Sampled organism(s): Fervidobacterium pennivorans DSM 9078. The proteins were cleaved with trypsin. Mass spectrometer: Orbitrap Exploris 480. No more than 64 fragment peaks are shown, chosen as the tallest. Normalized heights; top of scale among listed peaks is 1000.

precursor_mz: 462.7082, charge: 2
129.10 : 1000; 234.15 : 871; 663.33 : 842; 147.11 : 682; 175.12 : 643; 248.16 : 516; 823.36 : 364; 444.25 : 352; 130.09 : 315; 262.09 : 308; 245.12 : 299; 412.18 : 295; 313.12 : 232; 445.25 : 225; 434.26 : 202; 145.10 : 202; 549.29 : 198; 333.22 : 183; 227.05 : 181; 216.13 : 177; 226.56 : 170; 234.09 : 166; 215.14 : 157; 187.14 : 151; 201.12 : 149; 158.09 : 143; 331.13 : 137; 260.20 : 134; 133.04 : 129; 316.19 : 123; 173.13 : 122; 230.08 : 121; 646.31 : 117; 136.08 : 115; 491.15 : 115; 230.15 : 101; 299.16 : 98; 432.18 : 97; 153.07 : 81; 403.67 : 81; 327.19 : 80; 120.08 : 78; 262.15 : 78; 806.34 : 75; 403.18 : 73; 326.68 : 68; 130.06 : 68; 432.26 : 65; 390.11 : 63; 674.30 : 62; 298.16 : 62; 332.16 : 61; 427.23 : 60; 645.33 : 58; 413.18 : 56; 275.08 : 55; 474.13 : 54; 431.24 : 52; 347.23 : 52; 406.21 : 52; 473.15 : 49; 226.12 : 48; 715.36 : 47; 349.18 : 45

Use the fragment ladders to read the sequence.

The precursor m/z of 462.7082 at charge 2+ translates to a neutral mass of 923.402 Da.

y series, read from the C-terminus, starting from water plus a proton (19.018):
y1 147.11: +128.09 = K
y2 234.15: +87.04 = S
y3 333.22: +99.07 = V
y4 434.26: +101.04 = T
y5 549.29: +115.03 = D
y6 663.33: +114.04 = N
y7 823.36: +160.03 = C(+57.02)
From the final y ion to the full peptide (MH+): 101.05 = T

b series read N-terminus first; origin at a proton (1.007):
b2 262.09: +261.08 = possibly C(+57.02) + T, or M(+15.99) + N (order not shown)
b4 491.15: +229.06 = possibly D + N (order not shown)

The peptide that matches is TC(+57.02)NDTVSK, with a calculated mass of 923.402 Da.

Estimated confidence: secure
Matched peaks:
147.11  y(1)
234.15  y(2)
333.22  y(3)
434.26  y(4)
549.29  y(5)
663.33  y(6)
823.36  y(7)
412.18  y(7)++
262.09  b(2)
491.15  b(4)
129.10  y(1)-H2O
130.09  y(1)-NH3
216.13  y(2)-H2O
316.19  y(3)-NH3
645.33  y(6)-H2O
646.31  y(6)-NH3
806.34  y(7)-NH3
403.18  y(7)-H2O++
403.67  y(7)-NH3++
473.15  b(4)-H2O
474.13  b(4)-NH3
234.09  a(2)
173.13  int(TV-CO)
201.12  int(TV)
275.08  int(C(+57.02)N)
313.12  int(NDT-H2O)
331.13  int(NDT)
390.11  int(C(+57.02)ND)
133.04  imm C(cam)